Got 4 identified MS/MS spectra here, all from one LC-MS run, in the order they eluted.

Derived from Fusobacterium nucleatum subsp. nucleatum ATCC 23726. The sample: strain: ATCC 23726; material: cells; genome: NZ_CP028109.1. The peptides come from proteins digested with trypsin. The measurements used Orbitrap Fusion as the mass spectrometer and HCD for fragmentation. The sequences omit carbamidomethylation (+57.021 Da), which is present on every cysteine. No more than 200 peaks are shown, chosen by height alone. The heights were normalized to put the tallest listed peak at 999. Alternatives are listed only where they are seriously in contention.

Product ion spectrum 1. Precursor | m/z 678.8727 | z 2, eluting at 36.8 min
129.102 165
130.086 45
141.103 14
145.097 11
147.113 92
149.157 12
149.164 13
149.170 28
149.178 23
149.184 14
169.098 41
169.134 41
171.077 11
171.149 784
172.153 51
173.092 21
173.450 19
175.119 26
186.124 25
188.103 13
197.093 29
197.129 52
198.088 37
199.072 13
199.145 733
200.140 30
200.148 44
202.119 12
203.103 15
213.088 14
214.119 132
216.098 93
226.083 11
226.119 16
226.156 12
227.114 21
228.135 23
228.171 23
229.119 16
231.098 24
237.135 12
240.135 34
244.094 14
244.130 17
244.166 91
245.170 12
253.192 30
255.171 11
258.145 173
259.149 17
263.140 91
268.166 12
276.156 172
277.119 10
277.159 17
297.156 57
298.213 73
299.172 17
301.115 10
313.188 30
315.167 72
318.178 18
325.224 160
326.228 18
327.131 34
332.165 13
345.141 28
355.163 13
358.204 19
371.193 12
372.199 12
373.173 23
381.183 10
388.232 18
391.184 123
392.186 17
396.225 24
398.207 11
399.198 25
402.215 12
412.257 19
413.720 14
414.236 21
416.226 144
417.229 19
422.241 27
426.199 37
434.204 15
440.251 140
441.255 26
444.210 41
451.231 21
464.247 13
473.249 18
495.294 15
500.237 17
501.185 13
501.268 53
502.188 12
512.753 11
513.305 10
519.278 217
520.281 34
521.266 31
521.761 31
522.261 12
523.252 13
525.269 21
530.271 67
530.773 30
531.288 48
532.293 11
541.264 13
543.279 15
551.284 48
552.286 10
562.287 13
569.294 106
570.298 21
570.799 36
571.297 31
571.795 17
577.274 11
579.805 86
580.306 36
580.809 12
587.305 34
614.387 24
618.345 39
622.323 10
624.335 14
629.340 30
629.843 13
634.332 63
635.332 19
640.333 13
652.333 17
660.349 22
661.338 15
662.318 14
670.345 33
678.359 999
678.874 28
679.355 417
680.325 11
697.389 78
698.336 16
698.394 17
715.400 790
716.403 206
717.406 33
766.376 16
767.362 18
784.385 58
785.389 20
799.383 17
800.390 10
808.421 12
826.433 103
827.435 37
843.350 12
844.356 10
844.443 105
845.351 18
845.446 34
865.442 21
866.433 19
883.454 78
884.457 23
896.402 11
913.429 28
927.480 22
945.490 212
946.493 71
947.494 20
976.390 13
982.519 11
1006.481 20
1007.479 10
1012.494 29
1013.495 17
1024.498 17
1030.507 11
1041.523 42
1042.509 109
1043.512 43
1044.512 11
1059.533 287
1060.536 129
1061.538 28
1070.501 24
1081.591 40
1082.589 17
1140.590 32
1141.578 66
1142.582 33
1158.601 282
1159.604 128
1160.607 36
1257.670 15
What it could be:
- VVVNTEPVKDEK (very strong)
Formula: C59H101N15O21; Error: +0.9 ppm
Matched peaks: 147.113 y1, 276.156 y2, 391.184 y3, 519.278 y4, 618.345 y5, 715.400 y6, 358.204 y6++, 844.443 y7, 945.490 y8, 473.249 y8++, 1059.533 y9, 530.271 y9++, 1158.601 y10, 579.805 y10++, 1257.670 y11, 629.340 y11++, 199.145 b2, 298.213 b3, 412.257 b4, 513.305 b5, 1081.591 b10, 129.102 y1-H2O, 130.086 y1-NH3, 258.145 y2-H2O, 373.173 y3-H2O, 501.268 y4-H2O, 697.389 y6-H2O, 826.433 y7-H2O, 413.720 y7-H2O++, 927.480 y8-H2O, 464.247 y8-H2O++, 1041.523 y9-H2O, 1042.509 y9-NH3, 521.266 y9-H2O++, 521.761 y9-NH3++, 1140.590 y10-H2O, 1141.578 y10-NH3, 570.799 y10-H2O++, 495.294 b5-H2O, 624.335 b6-H2O, 171.149 a2, 678.874 precursor++, 169.134 internal PV-CO, 186.124 internal VN-CO, 188.103 internal NT-CO, 197.129 internal PV, 198.088 internal NT-H2O, 203.103 internal TE-CO, 213.088 internal TE-H2O, 214.119 internal VN, 216.098 internal NT, 228.171 internal VK, 231.098 internal TE, 244.130 internal KD, 297.156 internal VNT-H2O, 313.188 internal VVN, 315.167 internal VNT, 325.224 internal PVK, 327.131 internal NTE-H2O, 345.141 internal NTE, 414.236 internal VVNT, 440.251 internal PVKD, 444.210 internal VNTE, 569.294 internal PVKDE, 172.153 a2 iso1, 200.148 b2 iso1, 259.149 y2-H2O iso1, 277.159 y2 iso1, 326.228 internal PVK iso1, 392.186 y3 iso1, 441.255 internal PVKD iso1, 520.281 y4 iso1, 522.261 y9-NH3++ iso1, 530.773 y9++ iso1, 570.298 internal PVKDE iso1, 571.297 y10-H2O++ iso1, 571.795 y10-H2O++ iso2, 580.306 y10++ iso1, 580.809 y10++ iso2, 629.843 y11++ iso1, 698.394 y6-H2O iso1, 716.403 y6 iso1, 717.406 y6 iso2, 827.435 y7-H2O iso1, 845.446 y7 iso1, 946.493 y8 iso1, 947.494 y8 iso2, 1043.512 y9-NH3 iso1, 1044.512 y9-NH3 iso2, 1060.536 y9 iso1, 1061.538 y9 iso2, 1082.589 b10 iso1, 1142.582 y10-NH3 iso1, 1159.604 y10 iso1, 1160.607 y10 iso2

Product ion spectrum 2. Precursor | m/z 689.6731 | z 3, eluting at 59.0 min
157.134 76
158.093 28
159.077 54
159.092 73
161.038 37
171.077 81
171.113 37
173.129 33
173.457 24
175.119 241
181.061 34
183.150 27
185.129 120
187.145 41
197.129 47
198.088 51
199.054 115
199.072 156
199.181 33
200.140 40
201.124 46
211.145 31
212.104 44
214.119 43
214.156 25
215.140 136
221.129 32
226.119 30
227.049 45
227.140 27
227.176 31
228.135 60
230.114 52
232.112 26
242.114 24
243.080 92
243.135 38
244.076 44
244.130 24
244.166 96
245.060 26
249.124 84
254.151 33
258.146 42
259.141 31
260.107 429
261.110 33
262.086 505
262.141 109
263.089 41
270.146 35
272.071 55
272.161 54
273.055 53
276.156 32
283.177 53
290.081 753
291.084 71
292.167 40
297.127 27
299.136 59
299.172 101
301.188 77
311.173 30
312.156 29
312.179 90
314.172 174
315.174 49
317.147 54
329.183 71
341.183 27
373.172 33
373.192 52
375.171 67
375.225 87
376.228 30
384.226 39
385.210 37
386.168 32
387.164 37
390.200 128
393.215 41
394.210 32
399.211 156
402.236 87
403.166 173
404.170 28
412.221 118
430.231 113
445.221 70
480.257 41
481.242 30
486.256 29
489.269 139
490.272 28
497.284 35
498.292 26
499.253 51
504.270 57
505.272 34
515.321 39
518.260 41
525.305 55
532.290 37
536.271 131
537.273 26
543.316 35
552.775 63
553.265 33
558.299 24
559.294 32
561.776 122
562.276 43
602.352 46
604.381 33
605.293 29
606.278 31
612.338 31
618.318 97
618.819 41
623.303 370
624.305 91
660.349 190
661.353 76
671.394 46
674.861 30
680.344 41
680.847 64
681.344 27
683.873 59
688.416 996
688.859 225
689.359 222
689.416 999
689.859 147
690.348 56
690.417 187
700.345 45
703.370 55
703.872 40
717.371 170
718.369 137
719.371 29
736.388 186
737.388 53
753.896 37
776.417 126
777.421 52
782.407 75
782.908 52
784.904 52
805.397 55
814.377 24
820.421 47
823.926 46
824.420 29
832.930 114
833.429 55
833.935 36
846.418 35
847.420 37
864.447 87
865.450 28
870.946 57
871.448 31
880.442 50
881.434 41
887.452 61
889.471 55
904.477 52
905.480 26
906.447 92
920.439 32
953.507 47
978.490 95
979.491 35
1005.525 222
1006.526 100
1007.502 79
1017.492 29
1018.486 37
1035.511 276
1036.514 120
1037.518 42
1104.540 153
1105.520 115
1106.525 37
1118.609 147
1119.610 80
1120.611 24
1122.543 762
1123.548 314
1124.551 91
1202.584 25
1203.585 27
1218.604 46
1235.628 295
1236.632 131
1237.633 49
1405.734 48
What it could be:
- CEITGTGLISGNQISHSHR (very strong)
Formula: C84H139N29O30S; Error: +0.5 ppm
Matched peaks: 175.119 y1, 312.179 y2, 399.211 y3, 536.271 y4, 623.303 y5, 312.156 y5++, 736.388 y6, 864.447 y7, 978.490 y8, 1035.511 y9, 518.260 y9++, 1122.543 y10, 561.776 y10++, 1235.628 y11, 618.318 y11++, 674.861 y12++, 1405.734 y13, 703.370 y13++, 753.896 y14++, 782.407 y15++, 832.930 y16++, 889.471 y17++, 290.081 b2, 403.166 b3, 158.093 y1-NH3, 605.293 y5-H2O, 606.278 y5-NH3, 847.420 y7-NH3, 1017.492 y9-H2O, 1018.486 y9-NH3, 1104.540 y10-H2O, 1105.520 y10-NH3, 552.775 y10-H2O++, 553.265 y10-NH3++, 1218.604 y11-NH3, 823.926 y16-H2O++, 272.071 b2-H2O, 814.377 b8-H2O, 262.086 a2, 375.171 a3, 159.077 internal TG, 171.113 internal GL, 173.129 internal IS-CO, 187.145 internal IT-CO, 197.129 internal IT-H2O, 199.181 internal LI-CO, 201.124 internal IS, 215.140 internal IT, 227.176 internal LI, 243.135 internal EI, 254.151 internal ITG-H2O, 258.146 internal ISG, 272.161 internal ITG, 311.173 internal QIS-H2O, 317.147 internal TGTG, 329.183 internal QIS, 387.164 internal SGNQ, 263.089 a2 iso1, 291.084 b2 iso1, 404.170 b3 iso1, 537.273 y4 iso1, 562.276 y10++ iso1, 618.819 y11++ iso1, 624.305 y5 iso1, 703.872 y13++ iso1, 737.388 y6 iso1, 782.908 y15++ iso1, 824.420 y16-H2O++ iso1, 833.429 y16++ iso1, 833.935 y16++ iso2, 865.450 y7 iso1, 979.491 y8 iso1, 1036.514 y9 iso1, 1037.518 y9 iso2, 1106.525 y10-NH3 iso1, 1123.548 y10 iso1, 1124.551 y10 iso2, 1236.632 y11 iso1, 1237.633 y11 iso2
Apparently also in the isolation window: MQITQSSIVNEK, charge 2, m/z 689.36; its peaks: 260.107 b2, 276.156 y2, 373.192 b3, 390.200 y3, 489.269 y4, 602.352 y5, 776.417 y7, 904.477 y8, 1005.525 y9, 1118.609 y10

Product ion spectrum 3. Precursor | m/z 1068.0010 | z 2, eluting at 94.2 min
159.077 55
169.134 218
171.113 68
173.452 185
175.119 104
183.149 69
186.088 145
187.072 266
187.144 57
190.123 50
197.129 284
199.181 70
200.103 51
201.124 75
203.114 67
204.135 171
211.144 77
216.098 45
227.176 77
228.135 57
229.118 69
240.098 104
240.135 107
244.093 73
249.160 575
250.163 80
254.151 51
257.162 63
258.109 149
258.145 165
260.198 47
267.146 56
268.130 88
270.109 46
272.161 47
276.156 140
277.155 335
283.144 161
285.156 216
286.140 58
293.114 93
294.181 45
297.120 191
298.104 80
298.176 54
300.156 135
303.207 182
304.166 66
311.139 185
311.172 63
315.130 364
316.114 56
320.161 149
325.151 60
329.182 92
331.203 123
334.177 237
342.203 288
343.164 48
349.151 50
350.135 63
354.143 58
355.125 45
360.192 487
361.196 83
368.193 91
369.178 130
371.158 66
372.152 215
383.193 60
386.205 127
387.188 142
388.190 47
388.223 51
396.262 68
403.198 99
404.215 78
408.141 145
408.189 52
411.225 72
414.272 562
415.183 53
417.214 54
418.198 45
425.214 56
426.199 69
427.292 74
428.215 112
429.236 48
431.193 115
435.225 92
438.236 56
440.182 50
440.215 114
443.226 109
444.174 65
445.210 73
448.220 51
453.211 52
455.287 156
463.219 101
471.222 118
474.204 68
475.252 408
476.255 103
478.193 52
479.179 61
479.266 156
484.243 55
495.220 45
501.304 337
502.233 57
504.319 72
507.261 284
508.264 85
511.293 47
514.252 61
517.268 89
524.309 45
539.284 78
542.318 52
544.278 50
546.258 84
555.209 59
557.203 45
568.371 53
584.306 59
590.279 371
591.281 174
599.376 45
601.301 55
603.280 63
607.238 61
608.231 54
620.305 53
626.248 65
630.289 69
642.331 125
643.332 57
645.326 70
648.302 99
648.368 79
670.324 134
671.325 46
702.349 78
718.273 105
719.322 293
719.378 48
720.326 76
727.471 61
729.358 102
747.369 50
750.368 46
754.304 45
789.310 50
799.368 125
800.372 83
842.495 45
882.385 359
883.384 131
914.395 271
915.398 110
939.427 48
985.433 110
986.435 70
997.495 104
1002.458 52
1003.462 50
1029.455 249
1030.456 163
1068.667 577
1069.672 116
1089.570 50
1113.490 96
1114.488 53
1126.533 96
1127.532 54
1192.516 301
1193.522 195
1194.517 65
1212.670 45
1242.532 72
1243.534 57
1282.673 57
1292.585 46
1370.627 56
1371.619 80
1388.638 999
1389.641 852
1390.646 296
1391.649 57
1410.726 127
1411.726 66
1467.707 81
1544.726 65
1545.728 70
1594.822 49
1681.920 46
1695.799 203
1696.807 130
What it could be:
- YLGEQGVPVYFYEDAQEK (very strong)
Formula: C99H139N21O32; Error: -1.0 ppm
Matched peaks: 276.156 y2, 404.215 y3, 475.252 y4, 590.279 y5, 719.322 y6, 882.385 y7, 1029.455 y8, 1192.516 y9, 1388.638 y11, 1544.726 y13, 277.155 b2, 334.177 b3, 463.219 b4, 648.302 b6, 747.369 b7, 1545.728 b13, 258.145 y2-H2O, 386.205 y3-H2O, 387.188 y3-NH3, 1370.627 y11-H2O, 1371.619 y11-NH3, 445.210 b4-H2O, 630.289 b6-H2O, 729.358 b7-H2O, 249.160 a2, 435.225 a4, 620.305 a6, 719.378 a7, 254.151 internal GVP, 285.156 internal QGV, 297.120 internal GEQ-H2O, 298.104 internal EDA-H2O, 300.156 internal LGE, 315.130 internal GEQ, 316.114 internal EDA, 360.192 internal PVY, 372.152 internal GEQG, 408.141 internal YED, 428.215 internal LGEQ, 440.182 internal FYE, 444.174 internal EDAQ, 474.204 internal YFY, 479.179 internal YEDA, 507.261 internal PVYF, 555.209 internal FYED, 670.324 internal PVYFY, 799.368 internal PVYFYE, 250.163 a2 iso1, 361.196 internal PVY iso1, 388.190 y3-NH3 iso1, 476.255 y4 iso1, 508.264 internal PVYF iso1, 591.281 y5 iso1, 671.325 internal PVYFY iso1, 720.326 y6 iso1, 800.372 internal PVYFYE iso1, 883.384 y7 iso1, 1030.456 y8 iso1, 1193.522 y9 iso1, 1194.517 y9 iso2, 1389.641 y11 iso1, 1390.646 y11 iso2, 1391.649 y11 iso3

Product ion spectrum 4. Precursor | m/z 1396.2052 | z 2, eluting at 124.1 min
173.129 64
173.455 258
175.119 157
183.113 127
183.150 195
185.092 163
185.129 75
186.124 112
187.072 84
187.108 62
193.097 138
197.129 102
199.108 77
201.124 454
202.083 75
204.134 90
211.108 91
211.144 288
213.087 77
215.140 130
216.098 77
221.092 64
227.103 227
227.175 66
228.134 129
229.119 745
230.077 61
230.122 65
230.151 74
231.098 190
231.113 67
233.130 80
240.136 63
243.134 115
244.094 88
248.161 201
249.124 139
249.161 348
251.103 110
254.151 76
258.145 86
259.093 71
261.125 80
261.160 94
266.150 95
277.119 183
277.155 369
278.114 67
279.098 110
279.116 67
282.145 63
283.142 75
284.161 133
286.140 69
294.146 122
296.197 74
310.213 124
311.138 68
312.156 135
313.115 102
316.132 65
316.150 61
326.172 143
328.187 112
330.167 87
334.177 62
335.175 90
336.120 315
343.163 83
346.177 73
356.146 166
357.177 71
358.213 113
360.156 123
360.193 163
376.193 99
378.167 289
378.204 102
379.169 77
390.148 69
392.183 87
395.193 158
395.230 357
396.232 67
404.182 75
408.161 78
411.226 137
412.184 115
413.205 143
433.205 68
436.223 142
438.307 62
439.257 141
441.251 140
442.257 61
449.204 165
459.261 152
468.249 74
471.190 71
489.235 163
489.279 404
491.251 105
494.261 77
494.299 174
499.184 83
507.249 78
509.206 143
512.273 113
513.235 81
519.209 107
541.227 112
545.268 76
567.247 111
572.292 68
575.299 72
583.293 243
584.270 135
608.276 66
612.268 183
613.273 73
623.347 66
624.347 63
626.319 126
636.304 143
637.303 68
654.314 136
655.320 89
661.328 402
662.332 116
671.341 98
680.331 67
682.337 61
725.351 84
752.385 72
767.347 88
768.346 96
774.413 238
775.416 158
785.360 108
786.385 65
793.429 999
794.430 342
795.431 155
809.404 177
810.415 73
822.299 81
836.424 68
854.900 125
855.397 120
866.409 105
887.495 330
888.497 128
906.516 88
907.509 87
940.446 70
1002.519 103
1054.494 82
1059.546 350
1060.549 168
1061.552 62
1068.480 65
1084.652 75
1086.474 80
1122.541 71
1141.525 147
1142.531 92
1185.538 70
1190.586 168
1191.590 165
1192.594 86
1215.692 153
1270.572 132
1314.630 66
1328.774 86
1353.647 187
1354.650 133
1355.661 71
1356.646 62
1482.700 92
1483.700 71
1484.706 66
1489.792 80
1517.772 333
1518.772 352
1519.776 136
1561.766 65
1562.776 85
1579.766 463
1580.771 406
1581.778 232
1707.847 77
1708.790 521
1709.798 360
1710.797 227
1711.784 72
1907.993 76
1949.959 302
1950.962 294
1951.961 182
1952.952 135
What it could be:
- YLTEFMVSLKPLVESNMGEEVFTK (very strong)
Formula: C127H199N27O39S2; Error: +3.5 ppm
Matched peaks: 248.161 y2, 395.230 y3, 494.299 y4, 623.347 y5, 752.385 y6, 809.404 y7, 940.446 y8, 1054.494 y9, 1141.525 y10, 1270.572 y11, 1482.700 y13, 1579.766 y14, 1707.847 y15, 1907.993 y17, 277.155 b2, 378.204 b3, 507.249 b4, 654.314 b5, 785.360 b6, 230.151 y2-H2O, 1561.766 y14-H2O, 360.193 b3-H2O, 489.235 b4-H2O, 636.304 b5-H2O, 767.347 b6-H2O, 866.409 b7-H2O, 1190.586 b21-NH3++, 1314.630 b23-NH3++, 249.161 a2, 626.319 a5, 396.232 y3 iso1, 637.303 b5-H2O iso1, 655.320 b5 iso1, 810.415 y7 iso1, 1142.531 y10 iso1, 1483.700 y13 iso1, 1484.706 y13 iso2, 1562.776 y14-H2O iso1, 1580.771 y14 iso1, 1581.778 y14 iso2